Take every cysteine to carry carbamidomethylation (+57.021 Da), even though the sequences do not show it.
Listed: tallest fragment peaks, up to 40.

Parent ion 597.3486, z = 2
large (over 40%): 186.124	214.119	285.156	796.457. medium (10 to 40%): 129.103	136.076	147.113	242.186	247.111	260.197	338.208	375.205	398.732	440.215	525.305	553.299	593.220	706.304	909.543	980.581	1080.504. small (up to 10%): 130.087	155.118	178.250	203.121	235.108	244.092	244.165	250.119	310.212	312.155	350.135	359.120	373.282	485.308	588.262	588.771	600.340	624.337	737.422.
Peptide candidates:
#1 NVAIPVDQLPK - 99%
Modified residues: none
Elemental formula: C54H92N14O16
Observed mass: 1192.683 Da
Order not shown by the fragments: N1-V2, P5-V6, Q8-L9
Assigned peaks:
- y_7, 796.457
- b_2, 214.119
- b_3, 285.156
- a_2, 186.124
- y_9, 980.581
- int(PVDQL), 553.299
- y_1, 147.113
- y_1-H2O, 129.103
- int(PVDQ), 440.215
- y_8, 909.543
- y_7²⁺, 398.732
- int(PVD), 312.155
- int(DQ), 244.092
- int(IPV), 310.212
- y_4, 485.308
- y_2, 244.165
- y_5, 600.340
- y_1-NH3, 130.087

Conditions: The biological source of the sample is Moorella thermoacetica ATCC 39073. The sample was digested using trypsin. Spectra were recorded on Orbitrap Fusion Lumos using HCD fragmentation.